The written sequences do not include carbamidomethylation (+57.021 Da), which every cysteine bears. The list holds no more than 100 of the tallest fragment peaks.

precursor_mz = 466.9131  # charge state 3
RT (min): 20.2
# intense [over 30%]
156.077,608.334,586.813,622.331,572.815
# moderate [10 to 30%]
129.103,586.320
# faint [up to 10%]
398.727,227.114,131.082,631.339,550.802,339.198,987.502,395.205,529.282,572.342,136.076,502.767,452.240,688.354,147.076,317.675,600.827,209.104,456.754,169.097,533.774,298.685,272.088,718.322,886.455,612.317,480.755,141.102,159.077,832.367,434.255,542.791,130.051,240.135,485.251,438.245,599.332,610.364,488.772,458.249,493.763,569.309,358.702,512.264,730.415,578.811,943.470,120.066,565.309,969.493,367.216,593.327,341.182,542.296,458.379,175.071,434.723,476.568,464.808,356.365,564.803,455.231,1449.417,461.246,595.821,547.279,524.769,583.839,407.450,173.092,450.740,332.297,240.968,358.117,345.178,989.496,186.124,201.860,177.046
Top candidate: SAYRRAPTTPAAH (very high)
Mods: none
Formula: C60H95N21O18
Matched intensity: 45%
Bonds covered: 7 of 12
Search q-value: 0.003
Source protein: 40S ribosomal protein S10 (LOC113508227, A0A7E5X3M5)
Residues: 120-132
Species: Trichoplusia ni
Precursor neutral mass: 1397.717 Da
Order taken from the database: S1-A2, Y3-R4, A6-T8, P10-A11
Annotation: 156.077 [y1+ +H]; 227.114 [y2+ +A]; 395.205 [y4+ +PA]; 461.246 [y9++]; 159.077 [b2+ +SA]; 317.675 [b5++ +YRR]; 452.240 [b8++ +APT]; 502.767 [b9++ +T]; 586.813 [b11++ +PA]; 622.331 [b12++ +A]; 209.104 [y2-H2O+]; 612.317 [y11-NH3++]; 688.354 [b6-NH3+]; 886.455 [b8-NH3+]; 987.502 [b9-NH3+]; 493.763 [b9-H2O++]; 131.082 [a2+]; 141.102 [int. AP-CO]; 169.097 [int. AP]; 240.135 [int. PAA]; 341.182 [int. TPAA]; 136.076 [imm Y]

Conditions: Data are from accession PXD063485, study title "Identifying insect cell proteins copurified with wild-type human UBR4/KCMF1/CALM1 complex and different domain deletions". organism=Trichoplusia ni. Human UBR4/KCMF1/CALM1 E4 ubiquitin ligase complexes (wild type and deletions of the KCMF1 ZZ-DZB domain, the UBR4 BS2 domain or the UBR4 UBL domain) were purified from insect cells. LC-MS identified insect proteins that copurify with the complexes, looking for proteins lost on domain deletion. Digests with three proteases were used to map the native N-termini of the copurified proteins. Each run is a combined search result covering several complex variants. Recorded for this sample: strain: High Five cells; material: purified recombinant human UBR4/KCMF1/CALM1 complex with copurified insect proteins; extract: HisTrap affinity and size-exclusion purification. Enzyme used for proteolysis: Asp-N. Instrument and fragmentation method: Orbitrap Exploris 480, HCD.